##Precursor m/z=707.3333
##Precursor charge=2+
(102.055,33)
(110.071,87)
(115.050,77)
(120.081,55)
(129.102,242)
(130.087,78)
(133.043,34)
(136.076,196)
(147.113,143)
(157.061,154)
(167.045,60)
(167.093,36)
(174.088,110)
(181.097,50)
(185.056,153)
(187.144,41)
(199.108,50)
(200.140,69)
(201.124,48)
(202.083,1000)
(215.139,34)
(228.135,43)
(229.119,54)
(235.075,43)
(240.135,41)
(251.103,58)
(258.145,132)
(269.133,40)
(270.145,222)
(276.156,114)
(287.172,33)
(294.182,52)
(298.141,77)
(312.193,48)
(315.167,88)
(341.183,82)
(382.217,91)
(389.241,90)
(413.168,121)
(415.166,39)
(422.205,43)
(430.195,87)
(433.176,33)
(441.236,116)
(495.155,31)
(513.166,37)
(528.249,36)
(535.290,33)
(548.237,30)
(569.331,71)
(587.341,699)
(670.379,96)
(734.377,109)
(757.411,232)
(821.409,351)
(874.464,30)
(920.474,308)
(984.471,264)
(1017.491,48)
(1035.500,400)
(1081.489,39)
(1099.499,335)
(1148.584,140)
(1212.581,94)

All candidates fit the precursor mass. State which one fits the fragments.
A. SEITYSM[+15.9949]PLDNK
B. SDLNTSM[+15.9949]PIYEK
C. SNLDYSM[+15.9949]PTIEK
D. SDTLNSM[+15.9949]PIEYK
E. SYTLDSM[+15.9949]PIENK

SNLDYSM[+15.9949]PTIEK (C). Match counts for b and y ions: 1 for A, 4 for B, 12 for C, 1 for D and 2 for E.

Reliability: almost certain
Annotated peaks: 147.113 [y1], 276.156 [y2], 389.241 [y3], 587.341 [y5], 734.377 [y6], 821.409 [y7], 984.471 [y8], 1099.499 [y9], 1212.581 [y10], 202.083 [b2], 315.167 [b3], 430.195 [b4], 129.102 [y1-H2O], 130.087 [y1-NH3], 258.145 [y2-H2O], 569.331 [y5-H2O], 670.379 [y6-CH4SO], 757.411 [y7-CH4SO], 920.474 [y8-CH4SO], 1035.500 [y9-CH4SO], 1081.489 [y9-H2O], 1148.584 [y10-CH4SO], 185.056 [b2-NH3], 298.141 [b3-NH3], 413.168 [b4-NH3], 174.088 [a2], 287.172 [a3], 181.097 [internal PT-H2O], 187.144 [internal TI-CO], 199.108 [internal PT], 200.140 [internal NL-CO], 201.124 [internal LD-CO], 215.139 [internal TI], 228.135 [internal NL], 229.119 [internal LD], 235.075 [internal SM[+15.9949]], 251.103 [internal YS], 294.182 [internal PTI-H2O], 312.193 [internal PTI], 433.176 [internal SM[+15.9949]PT], 441.236 [internal PTIE], 513.166 [internal DYSM[+15.9949]], 102.055 [imm. E], 136.076 [imm. Y]